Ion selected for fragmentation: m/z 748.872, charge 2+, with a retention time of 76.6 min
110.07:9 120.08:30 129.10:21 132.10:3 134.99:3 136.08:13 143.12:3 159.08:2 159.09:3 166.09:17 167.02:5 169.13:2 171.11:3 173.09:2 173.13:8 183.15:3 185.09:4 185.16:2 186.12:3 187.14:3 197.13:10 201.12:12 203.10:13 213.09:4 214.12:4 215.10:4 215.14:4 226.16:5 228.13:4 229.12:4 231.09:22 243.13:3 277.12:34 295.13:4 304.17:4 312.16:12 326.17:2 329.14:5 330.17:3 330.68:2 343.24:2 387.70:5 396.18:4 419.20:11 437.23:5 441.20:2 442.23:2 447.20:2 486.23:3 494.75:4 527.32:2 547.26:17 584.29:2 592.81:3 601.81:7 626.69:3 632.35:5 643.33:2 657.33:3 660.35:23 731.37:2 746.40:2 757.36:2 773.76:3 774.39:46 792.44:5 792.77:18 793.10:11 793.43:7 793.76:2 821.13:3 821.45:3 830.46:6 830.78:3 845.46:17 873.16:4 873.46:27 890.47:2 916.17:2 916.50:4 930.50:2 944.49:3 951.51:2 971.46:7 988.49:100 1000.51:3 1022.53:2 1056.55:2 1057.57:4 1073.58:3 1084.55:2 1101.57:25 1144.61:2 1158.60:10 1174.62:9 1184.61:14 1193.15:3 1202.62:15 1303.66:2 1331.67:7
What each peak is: immonium F at 120.08, y(1)+ at 166.09, int NV-CO at 186.12, int LT-CO at 187.14, int LT-H2O at 197.13, int DL-CO at 201.12, int NV at 214.12, int VD at 215.10, int LT at 215.14, int LN at 228.13, int DL at 229.12, y(2)-H2O+ at 277.12, y(2)+ at 295.13, int DLT-H2O at 312.16, int NVD at 329.14, int DLT at 330.17, b(6)++ at 330.68, b(7)++ at 387.70, y(3)+ at 396.18, b(3)+ at 419.20, b(8)++ at 437.23, int LNVD at 442.23, b(9)-NH3++ at 486.23, b(9)++ at 494.75, b(5)+ at 547.26, b(11)-H2O++ at 592.81, b(11)++ at 601.81, a(6)+ at 632.35, b(6)-NH3+ at 643.33, b(12)-H2O++ at 657.33, b(6)+ at 660.35, a(7)+ at 746.40, b(7)-NH3+ at 757.36, b(7)+ at 774.39, a(8)+ at 845.46, b(8)+ at 873.46, b(9)-NH3+ at 971.46, b(9)+ at 988.49, a(10)+ at 1073.58, b(10)-NH3+ at 1084.55, b(10)+ at 1101.57, a(11)+ at 1174.62, b(11)-H2O+ at 1184.61, b(11)+ at 1202.62, a(12)+ at 1303.66, b(12)+ at 1331.67
Shortlist:
1) RFDGALNVDLTEF (0.99)
Matched intensity: 67%

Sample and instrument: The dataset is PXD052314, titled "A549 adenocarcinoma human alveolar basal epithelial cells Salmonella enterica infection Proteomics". The study's record names Escherichia coli and Homo sapiens. Recorded for this sample: strain: A549; material: cells. The peptides were not produced by a protease digestion step. Instrument = Orbitrap Exploris 480; fragmentation = HCD.